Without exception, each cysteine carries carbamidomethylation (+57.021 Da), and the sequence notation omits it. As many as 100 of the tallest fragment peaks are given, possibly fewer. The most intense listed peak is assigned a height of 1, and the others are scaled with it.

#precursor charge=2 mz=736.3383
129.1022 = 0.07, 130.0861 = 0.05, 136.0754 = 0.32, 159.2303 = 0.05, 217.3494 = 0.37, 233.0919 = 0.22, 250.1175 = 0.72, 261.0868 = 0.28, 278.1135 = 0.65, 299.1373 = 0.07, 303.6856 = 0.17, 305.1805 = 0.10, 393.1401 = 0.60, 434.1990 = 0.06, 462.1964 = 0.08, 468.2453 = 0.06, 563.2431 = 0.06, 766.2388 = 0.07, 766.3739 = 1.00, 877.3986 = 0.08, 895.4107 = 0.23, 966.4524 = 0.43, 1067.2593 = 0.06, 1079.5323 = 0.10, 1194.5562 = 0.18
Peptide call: NYDIAEPSNYTGK (confidence 0.99)
Elemental formula: C64H94N16O24; Monoisotopic mass: 1470.6627 Da; Precursor error: -0.4 ppm; Cleavages seen: 7 of 12; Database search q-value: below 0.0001; Source protein: DUF4352 domain-containing protein (IGS65_002085, A0AAX1K3J3); Residues: 152-164; Organism: Streptococcus mutans; Neutral mass: 1470.662 Da; Order taken from the database: N1-Y2, P7-N9, T11-K13
Matched peaks:
- y1-H2O, 129.1022
- y1-NH3, 130.0861
- imm. Y, 136.0754
- a2, 250.1175
- b2-NH3, 261.0868
- b2, 278.1135
- int(PSN), 299.1373
- y3, 305.1805
- b3, 393.1401
- int(PSNY), 462.1964
- y4, 468.2453
- int(PSNYT), 563.2431
- y7, 766.3739
- y8-H2O, 877.3986
- y8, 895.4107
- y9, 966.4524
- y10, 1079.5323
- y11, 1194.5562

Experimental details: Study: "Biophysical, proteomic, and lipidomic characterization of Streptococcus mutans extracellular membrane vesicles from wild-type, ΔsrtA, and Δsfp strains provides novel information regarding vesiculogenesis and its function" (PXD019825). Sample species: Streptococcus mutans serotype C. Experimental condition: material: cytoplasmic membrane; medium: Terleckyj defined medium; genotype: wild type. The protease used was trypsin. Source instrument: Q Exactive HF.